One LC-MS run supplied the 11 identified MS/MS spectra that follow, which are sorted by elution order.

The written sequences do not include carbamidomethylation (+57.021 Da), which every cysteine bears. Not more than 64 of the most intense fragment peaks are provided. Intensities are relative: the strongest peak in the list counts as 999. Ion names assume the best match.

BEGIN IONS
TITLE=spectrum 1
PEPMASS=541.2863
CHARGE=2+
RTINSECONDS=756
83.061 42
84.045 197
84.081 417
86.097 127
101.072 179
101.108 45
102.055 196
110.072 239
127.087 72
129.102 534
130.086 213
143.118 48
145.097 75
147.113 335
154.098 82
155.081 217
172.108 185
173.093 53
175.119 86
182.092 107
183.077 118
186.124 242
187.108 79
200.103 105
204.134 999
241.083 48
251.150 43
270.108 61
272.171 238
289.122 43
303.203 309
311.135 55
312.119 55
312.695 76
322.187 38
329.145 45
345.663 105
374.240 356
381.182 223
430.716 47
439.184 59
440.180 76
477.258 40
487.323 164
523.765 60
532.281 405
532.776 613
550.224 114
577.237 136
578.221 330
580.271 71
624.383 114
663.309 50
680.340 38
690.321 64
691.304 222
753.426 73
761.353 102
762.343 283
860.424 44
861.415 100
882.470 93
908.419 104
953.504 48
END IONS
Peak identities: [(147.113, "y1 +K"), (204.134, "y2 +G"), (303.203, "y3 +V"), (374.240, "y4 +A"), (487.323, "y5 +L"), (624.383, "y6 +H"), (312.695, "y6++"), (753.426, "y7 +E"), (882.470, "y8 +E"), (953.504, "y9 +A"), (477.258, "y9++"), (200.103, "b2 +QA"), (329.145, "b3 +E"), (129.102, "y1-H2O"), (130.086, "y1-NH3"), (186.124, "y2-H2O"), (187.108, "y2-NH3"), (182.092, "b2-H2O"), (183.077, "b2-NH3"), (311.135, "b3-H2O"), (312.119, "b3-NH3"), (440.180, "b4-H2O"), (577.237, "b5-H2O"), (578.221, "b5-NH3"), (289.122, "b5-H2O++"), (690.321, "b6-H2O"), (691.304, "b6-NH3"), (345.663, "b6-H2O++"), (761.353, "b7-H2O"), (762.343, "b7-NH3"), (381.182, "b7-H2O++"), (860.424, "b8-H2O"), (861.415, "b8-NH3"), (430.716, "b8-H2O++"), (101.072, "a1"), (172.108, "a2"), (532.281, "prec-H2O++"), (532.776, "prec-NH3++"), (251.150, "internal HL"), (322.187, "internal HLA"), (84.045, "immonium E-H2O"), (84.081, "immonium K-NH3"), (86.097, "immonium L/I"), (101.108, "immonium K"), (102.055, "immonium E"), (110.072, "immonium H")]
Likeliest peptide: QAEEHLAVGK
Conf.: 99%
Alternatives: none close
Protein's organism: Myxococcus xanthus

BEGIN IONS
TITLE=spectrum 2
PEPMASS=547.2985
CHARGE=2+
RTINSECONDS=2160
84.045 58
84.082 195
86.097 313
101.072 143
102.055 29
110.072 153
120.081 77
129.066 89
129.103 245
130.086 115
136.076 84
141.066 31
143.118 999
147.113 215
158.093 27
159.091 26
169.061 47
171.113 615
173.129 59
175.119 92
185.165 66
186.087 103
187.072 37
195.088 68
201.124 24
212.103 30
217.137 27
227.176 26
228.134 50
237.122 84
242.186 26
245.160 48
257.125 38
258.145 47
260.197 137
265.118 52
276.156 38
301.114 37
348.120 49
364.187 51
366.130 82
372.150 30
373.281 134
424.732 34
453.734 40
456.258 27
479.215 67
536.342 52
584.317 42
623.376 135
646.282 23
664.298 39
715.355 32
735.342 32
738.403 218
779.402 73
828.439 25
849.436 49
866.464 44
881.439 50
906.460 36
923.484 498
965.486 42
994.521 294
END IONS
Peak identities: [(147.113, "y1 +K"), (260.197, "y2 +L"), (373.281, "y3 +L"), (536.342, "y4 +Y"), (623.376, "y5 +S"), (738.403, "y6 +D"), (866.464, "y7 +Q"), (923.484, "y8 +G"), (994.521, "y9 +A"), (171.113, "b2 +VA"), (228.134, "b3 +G"), (129.103, "y1-H2O"), (130.086, "y1-NH3"), (242.186, "y2-H2O"), (849.436, "y7-NH3"), (424.732, "y7-H2O++"), (906.460, "y8-NH3"), (453.734, "y8-NH3++"), (143.118, "a2"), (129.066, "internal AG"), (158.093, "internal GQ-CO"), (186.087, "internal GQ"), (227.176, "internal LL"), (257.125, "internal AGQ"), (301.114, "internal GQD"), (348.120, "internal DSY-H2O"), (364.187, "internal SYL"), (366.130, "internal DSY"), (372.150, "internal AGQD"), (479.215, "internal DSYL"), (84.045, "immonium Q-NH3"), (84.082, "immonium K-NH3"), (86.097, "immonium L/I"), (101.072, "immonium Q"), (136.076, "immonium Y")]
Likeliest peptide: VAGQDSYLLK
Conf.: 99%
Alternatives: none close
Protein's organism: Myxococcus xanthus

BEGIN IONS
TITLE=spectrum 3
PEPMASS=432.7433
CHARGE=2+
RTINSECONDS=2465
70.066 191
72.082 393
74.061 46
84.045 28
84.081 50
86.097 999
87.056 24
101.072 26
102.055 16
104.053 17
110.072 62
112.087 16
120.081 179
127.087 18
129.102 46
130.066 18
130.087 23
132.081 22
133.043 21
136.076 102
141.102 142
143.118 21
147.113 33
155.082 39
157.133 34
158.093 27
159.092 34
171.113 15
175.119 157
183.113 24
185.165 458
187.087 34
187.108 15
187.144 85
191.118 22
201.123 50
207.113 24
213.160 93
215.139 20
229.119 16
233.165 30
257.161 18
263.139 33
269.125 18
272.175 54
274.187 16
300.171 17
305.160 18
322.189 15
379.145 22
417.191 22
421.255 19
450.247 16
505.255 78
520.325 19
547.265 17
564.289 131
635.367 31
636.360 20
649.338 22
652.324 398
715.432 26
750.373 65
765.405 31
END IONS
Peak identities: [(175.119, "y1 +R"), (274.187, "y2 +V"), (505.255, "y4 +AC"), (652.324, "y5 +F"), (765.405, "y6 +I"), (213.160, "b2 +VI"), (158.093, "y1-NH3"), (257.161, "y2-NH3"), (417.191, "y3-NH3"), (185.165, "a2"), (379.145, "internal FAC"), (72.082, "immonium V"), (86.097, "immonium L/I"), (112.087, "immonium R-NH3"), (120.081, "immonium F"), (133.043, "immonium C(cam)")]
Likeliest peptide: VIFACVR
Conf.: 99%
Alternatives: none close
Protein's organism: Myxococcus xanthus

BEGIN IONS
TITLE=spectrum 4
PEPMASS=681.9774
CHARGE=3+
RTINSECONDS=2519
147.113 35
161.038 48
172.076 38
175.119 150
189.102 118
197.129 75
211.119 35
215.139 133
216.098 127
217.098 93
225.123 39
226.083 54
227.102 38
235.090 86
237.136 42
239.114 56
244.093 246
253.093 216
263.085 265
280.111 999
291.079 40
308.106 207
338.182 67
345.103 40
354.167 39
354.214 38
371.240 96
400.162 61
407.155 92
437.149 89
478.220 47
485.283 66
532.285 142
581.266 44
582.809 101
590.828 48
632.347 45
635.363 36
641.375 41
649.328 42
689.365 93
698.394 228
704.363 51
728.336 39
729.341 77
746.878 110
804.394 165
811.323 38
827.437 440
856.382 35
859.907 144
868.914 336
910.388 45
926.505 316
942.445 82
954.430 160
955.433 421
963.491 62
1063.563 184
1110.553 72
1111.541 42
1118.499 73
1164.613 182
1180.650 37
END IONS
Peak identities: [(175.119, "y1 +R"), (371.240, "y3 +PV"), (485.283, "y4 +N"), (641.375, "y6 +GV"), (698.394, "y7 +G"), (827.437, "y8 +E"), (926.505, "y9 +V"), (1063.563, "y10 +H"), (532.285, "y10++"), (1164.613, "y11 +T"), (582.809, "y11++"), (632.347, "y12++ +V"), (689.365, "y13++ +N"), (746.878, "y14++ +D"), (804.394, "y15++ +D"), (868.914, "y16++ +E"), (942.445, "y17++ +F"), (308.106, "b2 +CF"), (437.149, "b3 +E"), (354.214, "y3-NH3"), (859.907, "y16-H2O++"), (280.111, "a2"), (197.129, "internal PV"), (211.119, "internal TH-CO"), (237.136, "internal HV"), (239.114, "internal TH"), (345.103, "internal DDN")]
Likeliest peptide: CFEDDNVTHVEGGVNPVR
Conf.: 99%
Alternatives: none close
Protein's organism: Myxococcus xanthus
Probably co-isolated: NEYPEFGGEYR, 2+, precursor 680.79. Ions: b2 244.093, y2 338.182, b3 407.155, y5 581.266, y6 728.336, y8 954.430

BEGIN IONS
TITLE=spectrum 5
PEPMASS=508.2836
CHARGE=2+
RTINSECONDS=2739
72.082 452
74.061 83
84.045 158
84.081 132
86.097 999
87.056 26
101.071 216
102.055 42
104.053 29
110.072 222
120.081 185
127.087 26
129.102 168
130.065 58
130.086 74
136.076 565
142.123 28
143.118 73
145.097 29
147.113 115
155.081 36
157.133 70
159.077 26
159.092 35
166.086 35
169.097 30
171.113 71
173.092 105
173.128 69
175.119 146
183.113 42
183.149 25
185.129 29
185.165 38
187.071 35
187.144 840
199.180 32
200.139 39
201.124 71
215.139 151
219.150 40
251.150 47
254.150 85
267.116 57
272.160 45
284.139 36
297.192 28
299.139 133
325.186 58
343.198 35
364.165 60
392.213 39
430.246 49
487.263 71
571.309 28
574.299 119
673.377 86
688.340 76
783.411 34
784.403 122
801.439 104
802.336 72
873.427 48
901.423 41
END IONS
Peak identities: [(147.113, "y1 +K"), (430.246, "y3 +PW"), (487.263, "y4 +G"), (574.299, "y5 +S"), (215.139, "b2 +TI"), (343.198, "b3 +Q"), (129.102, "y1-H2O"), (130.086, "y1-NH3"), (783.411, "y7-H2O"), (784.403, "y7-NH3"), (392.213, "y7-H2O++"), (325.186, "b3-H2O"), (74.061, "a1"), (187.144, "a2"), (127.087, "internal GP-CO"), (155.081, "internal GP"), (284.139, "internal PW"), (72.082, "immonium V"), (84.045, "immonium Q-NH3"), (84.081, "immonium K-NH3"), (86.097, "immonium L/I"), (101.071, "immonium Q"), (159.092, "immonium W")]
Likeliest peptide: TIQVSGPWK
Conf.: 99%
Alternatives: none close
Protein's organism: Myxococcus xanthus

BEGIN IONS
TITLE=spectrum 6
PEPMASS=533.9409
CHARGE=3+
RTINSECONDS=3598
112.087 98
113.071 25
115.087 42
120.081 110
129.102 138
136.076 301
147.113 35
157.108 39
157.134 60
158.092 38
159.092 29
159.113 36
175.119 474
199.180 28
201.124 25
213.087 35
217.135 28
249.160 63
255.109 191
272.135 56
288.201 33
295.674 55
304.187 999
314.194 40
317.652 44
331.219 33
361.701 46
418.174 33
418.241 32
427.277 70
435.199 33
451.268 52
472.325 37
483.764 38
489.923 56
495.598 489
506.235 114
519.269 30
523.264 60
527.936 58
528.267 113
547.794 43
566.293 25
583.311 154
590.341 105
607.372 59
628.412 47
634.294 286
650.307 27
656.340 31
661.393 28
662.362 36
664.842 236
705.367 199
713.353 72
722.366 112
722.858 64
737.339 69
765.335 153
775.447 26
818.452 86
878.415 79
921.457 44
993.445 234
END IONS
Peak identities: [(175.119, "y1 +R"), (331.219, "y2 +R"), (607.372, "y4 +YL"), (304.187, "y4++"), (361.701, "y5++ +D"), (418.241, "y6++ +L"), (483.764, "y7++ +M"), (547.794, "y8++ +Q"), (583.311, "y9++ +A"), (664.842, "y10++ +Y"), (495.598, "y11+++ +R"), (272.135, "b2 +DR"), (435.199, "b3 +Y"), (506.235, "b4 +A"), (634.294, "b5 +Q"), (317.652, "b5++"), (765.335, "b6 +M"), (878.415, "b7 +L"), (993.445, "b8 +D"), (713.353, "b11++ +YLR"), (157.108, "y1-H2O"), (158.092, "y1-NH3"), (314.194, "y2-NH3"), (427.277, "y3-NH3"), (590.341, "y4-NH3"), (295.674, "y4-NH3++"), (705.367, "y5-NH3"), (818.452, "y6-NH3"), (255.109, "b2-NH3"), (418.174, "b3-NH3"), (737.339, "a6"), (527.936, "prec-H2O+++"), (528.267, "prec-NH3+++"), (519.269, "internal RYAQ"), (112.087, "immonium R-NH3"), (136.076, "immonium Y")]
Likeliest peptide: DRYAQMLDYLRR
Conf.: 99%
Alternatives: none close
Protein's organism: Myxococcus xanthus

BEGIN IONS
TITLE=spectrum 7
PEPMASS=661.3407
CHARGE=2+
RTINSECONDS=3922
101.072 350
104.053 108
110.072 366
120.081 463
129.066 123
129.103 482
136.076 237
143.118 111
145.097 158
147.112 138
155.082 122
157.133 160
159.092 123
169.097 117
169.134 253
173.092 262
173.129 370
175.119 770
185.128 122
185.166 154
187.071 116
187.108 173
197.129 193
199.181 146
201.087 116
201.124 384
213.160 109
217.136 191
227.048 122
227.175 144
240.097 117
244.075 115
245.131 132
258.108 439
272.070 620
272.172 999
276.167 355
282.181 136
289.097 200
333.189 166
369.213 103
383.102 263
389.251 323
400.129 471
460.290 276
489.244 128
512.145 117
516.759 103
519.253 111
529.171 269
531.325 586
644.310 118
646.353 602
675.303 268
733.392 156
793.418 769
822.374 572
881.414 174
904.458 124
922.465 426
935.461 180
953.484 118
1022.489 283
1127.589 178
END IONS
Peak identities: [(175.119, "y1 +R"), (489.244, "y4 +ENA"), (675.303, "y6 +AD"), (822.374, "y7 +F"), (935.461, "y8 +L"), (1022.489, "y9 +S"), (187.108, "b2 +VS"), (169.097, "b2-H2O"), (282.181, "b3-H2O"), (369.213, "b4-H2O"), (120.081, "immonium F")]
Likeliest peptide: VSLSLFADENAR
Conf.: 99%
Alternatives: none close
Protein's organism: Myxococcus xanthus

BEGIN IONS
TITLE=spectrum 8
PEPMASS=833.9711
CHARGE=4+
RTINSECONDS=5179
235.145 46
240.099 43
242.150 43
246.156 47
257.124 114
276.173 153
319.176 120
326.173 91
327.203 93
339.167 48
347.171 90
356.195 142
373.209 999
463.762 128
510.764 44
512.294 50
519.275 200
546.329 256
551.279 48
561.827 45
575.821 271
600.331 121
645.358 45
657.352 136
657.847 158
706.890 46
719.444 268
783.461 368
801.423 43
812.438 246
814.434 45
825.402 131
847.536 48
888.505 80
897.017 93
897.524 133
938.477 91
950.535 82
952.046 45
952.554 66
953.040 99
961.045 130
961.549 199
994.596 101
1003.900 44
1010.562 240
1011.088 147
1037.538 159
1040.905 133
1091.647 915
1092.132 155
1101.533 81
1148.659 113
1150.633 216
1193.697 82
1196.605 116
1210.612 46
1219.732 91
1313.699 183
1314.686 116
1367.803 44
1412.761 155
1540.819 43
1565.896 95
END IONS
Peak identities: [(373.209, "y3 +PEK"), (600.331, "y6 +GAV"), (897.524, "y9 +LAL"), (994.596, "y10 +P"), (1091.647, "y11 +P"), (546.329, "y11++"), (1219.732, "y12 +K"), (1565.896, "y16"), (783.461, "y16++"), (897.017, "y18++ +QV"), (961.045, "y19++ +Q"), (1092.132, "y21++ +YV"), (1148.659, "y22++ +L"), (1040.905, "y30+++"), (327.203, "b3 +VLN"), (812.438, "b8"), (1037.538, "b10 +PQ"), (519.275, "b10++"), (1150.633, "b11 +L"), (575.821, "b11++"), (1313.699, "b12 +Y"), (657.352, "b12++"), (1412.761, "b13 +V"), (706.890, "b13++"), (1540.819, "b14 +Q"), (888.505, "y18-NH3++"), (952.046, "y19-H2O++"), (952.554, "y19-NH3++"), (510.764, "b10-NH3++"), (242.150, "internal QL"), (257.124, "internal QQ"), (276.173, "internal FK"), (326.173, "internal VPE"), (347.171, "internal GAAF"), (356.195, "internal VQQ"), (657.847, "b12++ isotope"), (961.549, "y19++ isotope")]
Likeliest peptide: VLNSAGRNPQLYVQQVGAAFKPPLALGAVPEK
Conf.: 90%
Alternatives: none close
Protein's organism: Myxococcus xanthus

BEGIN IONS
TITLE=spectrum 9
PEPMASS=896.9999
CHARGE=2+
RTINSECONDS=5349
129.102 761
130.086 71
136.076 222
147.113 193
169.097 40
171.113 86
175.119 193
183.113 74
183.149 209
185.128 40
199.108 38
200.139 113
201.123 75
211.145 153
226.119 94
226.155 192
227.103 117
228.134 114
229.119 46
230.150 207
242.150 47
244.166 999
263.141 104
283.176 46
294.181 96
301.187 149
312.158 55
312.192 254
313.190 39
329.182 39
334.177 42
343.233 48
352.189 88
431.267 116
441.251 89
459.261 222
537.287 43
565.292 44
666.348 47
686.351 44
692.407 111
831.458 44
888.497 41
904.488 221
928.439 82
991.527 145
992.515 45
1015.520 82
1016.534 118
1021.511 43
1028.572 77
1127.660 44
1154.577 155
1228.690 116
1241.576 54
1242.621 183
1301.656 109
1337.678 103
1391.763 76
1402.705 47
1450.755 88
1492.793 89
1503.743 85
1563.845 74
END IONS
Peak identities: [(147.113, "y1 +K"), (244.166, "y2 +P"), (343.233, "y3 +V"), (1028.572, "y10"), (1127.660, "y11 +V"), (1228.690, "y12 +T"), (1391.763, "y13 +Y"), (1492.793, "y14 +T"), (1563.845, "y15 +A"), (230.150, "b2 +TK"), (301.187, "b3 +A"), (565.292, "b5 +TY"), (666.348, "b6 +T"), (1337.678, "b13"), (1450.755, "b14 +L"), (129.102, "y1-H2O"), (130.086, "y1-NH3"), (226.155, "y2-H2O"), (283.176, "b3-H2O"), (242.150, "internal ALG"), (313.190, "internal ALGA"), (136.076, "immonium Y")]
Likeliest peptide: TKATYTVEMALGALVPK
Conf.: 99%
Alternatives: none close
Protein's organism: Myxococcus xanthus

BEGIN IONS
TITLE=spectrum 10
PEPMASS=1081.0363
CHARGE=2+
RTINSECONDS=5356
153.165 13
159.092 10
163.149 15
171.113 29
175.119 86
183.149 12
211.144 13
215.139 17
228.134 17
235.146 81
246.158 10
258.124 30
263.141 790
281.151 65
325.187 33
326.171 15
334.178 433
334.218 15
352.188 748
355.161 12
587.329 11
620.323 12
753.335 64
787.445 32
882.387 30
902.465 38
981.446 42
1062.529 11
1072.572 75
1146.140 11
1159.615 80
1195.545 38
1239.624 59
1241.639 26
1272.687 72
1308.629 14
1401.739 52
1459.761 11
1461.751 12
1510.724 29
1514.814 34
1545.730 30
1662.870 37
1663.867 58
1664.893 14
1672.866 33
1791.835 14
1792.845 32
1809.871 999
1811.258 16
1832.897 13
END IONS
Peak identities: [(175.119, "y1 +R"), (246.158, "y2 +A"), (587.329, "y5 +NQV"), (787.445, "y7 +SL"), (902.465, "y8 +D"), (1072.572, "y10 +GL"), (1159.615, "y11 +S"), (1272.687, "y12 +L"), (1401.739, "y13 +E"), (1514.814, "y14 +L"), (1672.866, "y16 +GT"), (1832.897, "y17 +C"), (258.124, "b2 +AW"), (159.092, "immonium W")]
Likeliest peptide: AWACGTLELSGLDSLNQVAR
Conf.: 90%
Alternatives: none close
Protein's organism: Myxococcus xanthus

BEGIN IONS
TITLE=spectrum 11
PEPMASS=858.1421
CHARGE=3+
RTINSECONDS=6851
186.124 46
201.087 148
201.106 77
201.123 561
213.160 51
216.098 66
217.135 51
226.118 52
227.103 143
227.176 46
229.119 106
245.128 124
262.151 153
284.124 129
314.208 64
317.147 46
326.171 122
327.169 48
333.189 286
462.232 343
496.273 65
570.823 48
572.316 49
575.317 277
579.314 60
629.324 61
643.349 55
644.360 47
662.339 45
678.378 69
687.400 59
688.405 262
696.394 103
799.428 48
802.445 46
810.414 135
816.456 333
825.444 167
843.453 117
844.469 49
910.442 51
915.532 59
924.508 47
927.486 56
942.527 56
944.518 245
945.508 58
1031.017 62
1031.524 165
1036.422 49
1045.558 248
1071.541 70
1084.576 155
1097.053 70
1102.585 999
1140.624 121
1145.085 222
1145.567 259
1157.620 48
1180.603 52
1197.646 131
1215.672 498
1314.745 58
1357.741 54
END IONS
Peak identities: [(262.151, "y2 +SR"), (333.189, "y3 +A"), (462.232, "y4 +E"), (575.317, "y5 +L"), (688.405, "y6 +L"), (816.456, "y7 +Q"), (944.518, "y8 +Q"), (1045.558, "y9 +T"), (1102.585, "y10 +G"), (1215.672, "y11 +L"), (1314.745, "y12 +V"), (201.123, "b2 +SI"), (314.208, "b3 +L"), (696.394, "b7"), (942.527, "b9 +FV"), (1357.741, "b13"), (245.128, "y2-NH3"), (799.428, "y7-NH3"), (927.486, "y8-NH3"), (1084.576, "y10-H2O"), (579.314, "b6-H2O"), (678.378, "b7-H2O"), (825.444, "b8-H2O"), (201.087, "internal EA"), (213.160, "internal VL"), (216.098, "internal TN"), (227.103, "internal PE"), (227.176, "internal IL"), (229.119, "internal EV"), (284.124, "internal GPE"), (317.147, "internal TTN"), (326.171, "internal PEV")]
Likeliest peptide: SILGPEVFVTTNVLGTQQLLEASR
Conf.: 99%
Alternatives: none close

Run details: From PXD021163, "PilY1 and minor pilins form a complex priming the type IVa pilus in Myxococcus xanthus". The sample derives from Myxococcus xanthus DK 1622. Sample details: strain: DK1622 derivative. Protease for the digest: trypsin. The data come from Q Exactive.